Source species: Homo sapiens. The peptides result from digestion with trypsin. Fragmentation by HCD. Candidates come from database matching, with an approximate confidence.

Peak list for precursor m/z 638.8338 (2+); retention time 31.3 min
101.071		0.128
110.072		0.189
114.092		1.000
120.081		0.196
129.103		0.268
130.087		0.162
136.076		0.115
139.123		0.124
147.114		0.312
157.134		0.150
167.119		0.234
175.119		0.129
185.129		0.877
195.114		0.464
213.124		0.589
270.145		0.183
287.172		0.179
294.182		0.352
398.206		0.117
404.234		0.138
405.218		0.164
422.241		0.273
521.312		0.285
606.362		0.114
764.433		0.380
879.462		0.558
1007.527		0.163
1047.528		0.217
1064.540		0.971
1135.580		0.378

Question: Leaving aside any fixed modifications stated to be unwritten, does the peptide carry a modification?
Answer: Yes, report acetylation on the N-terminus.

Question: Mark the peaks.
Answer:
| m/z | ion |
|---|---|
| 101.071 | Q immonium |
| 114.092 | a1 |
| 120.081 | F immonium |
| 129.103 | y1-H2O |
| 130.087 | y1-NH3 |
| 147.114 | y1 |
| 185.129 | a2 |
| 195.114 | b2-H2O |
| 213.124 | b2 |
| 270.145 | b3 |
| 294.182 | y2 |
| 398.206 | b4 |
| 404.234 | y3-H2O |
| 405.218 | y3-NH3 |
| 422.241 | y3 |
| 521.312 | y4 |
| 764.433 | y7 |
| 879.462 | y8 |
| 1007.527 | y9 |
| 1064.540 | y10 |
| 1135.580 | y11 |

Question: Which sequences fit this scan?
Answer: {"(ac)-VAGQDGSVVQFK": "99%"}

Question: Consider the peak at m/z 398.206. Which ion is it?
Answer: For m/z 398.206, the assignment is b4: the first 4 residues (VAGQ), charge 1+.

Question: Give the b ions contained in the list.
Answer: b2, b3 and b4.

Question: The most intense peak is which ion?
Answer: At m/z 114.092 the ion is a1, which denotes the first residue (V), charge 1+, minus CO.